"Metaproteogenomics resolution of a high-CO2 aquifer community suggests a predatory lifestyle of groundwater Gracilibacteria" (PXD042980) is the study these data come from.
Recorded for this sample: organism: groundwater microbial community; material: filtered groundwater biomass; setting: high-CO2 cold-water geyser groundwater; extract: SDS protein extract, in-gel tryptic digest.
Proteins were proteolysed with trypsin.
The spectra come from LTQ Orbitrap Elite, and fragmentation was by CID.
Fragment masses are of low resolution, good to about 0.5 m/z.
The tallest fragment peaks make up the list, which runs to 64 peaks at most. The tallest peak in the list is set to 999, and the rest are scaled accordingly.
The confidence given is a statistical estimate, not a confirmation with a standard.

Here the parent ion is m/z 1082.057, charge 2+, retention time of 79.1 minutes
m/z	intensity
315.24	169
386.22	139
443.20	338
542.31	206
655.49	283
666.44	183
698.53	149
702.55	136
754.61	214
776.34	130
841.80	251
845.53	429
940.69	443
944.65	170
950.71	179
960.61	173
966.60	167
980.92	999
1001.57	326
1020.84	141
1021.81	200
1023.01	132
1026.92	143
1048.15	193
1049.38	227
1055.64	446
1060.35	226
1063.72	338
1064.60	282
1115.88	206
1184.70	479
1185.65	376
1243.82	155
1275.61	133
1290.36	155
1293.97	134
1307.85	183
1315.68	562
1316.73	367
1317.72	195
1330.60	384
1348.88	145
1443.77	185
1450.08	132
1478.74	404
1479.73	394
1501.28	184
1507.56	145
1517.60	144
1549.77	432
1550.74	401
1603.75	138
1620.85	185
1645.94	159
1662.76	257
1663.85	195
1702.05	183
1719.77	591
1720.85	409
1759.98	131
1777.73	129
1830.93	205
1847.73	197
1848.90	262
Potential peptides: {"TTPSIIAYMEDGEVLVGAPAK at M+1": 0.99}
Theoretical neutral mass: 2161.0977 Da
Bond coverage: 14 of 20
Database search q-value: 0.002
Neutral mass: 2162.099 Da (M+1 peak)
Order not fixed by the main ion series: P3-I5, G12-E13, P19-K21
What each peak is: 315.24 is y3+, 386.22 is y4+, 443.20 is y5+, 542.31 is y6+, 655.49 is y7+, 754.61 is y8+, 940.69 is y10+, 1055.64 is y11+, 1184.70 is y12+, 1315.68 is y13+, 1478.74 is y14+, 1549.77 is y15+, 1662.76 is y16+, 980.92 is y19++, 1507.56 is b14+, 1620.85 is b15+, 1719.77 is b16+, 1847.73 is b18+, 666.44 is b7-H2O+, 960.61 is b9-H2O+, 1185.65 is y12+ iso1, 1316.73 is y13+ iso1, 1479.73 is y14+ iso1, 1550.74 is y15+ iso1, 1663.85 is y16+ iso1, 1720.85 is b16+ iso1, 1848.90 is b18+ iso1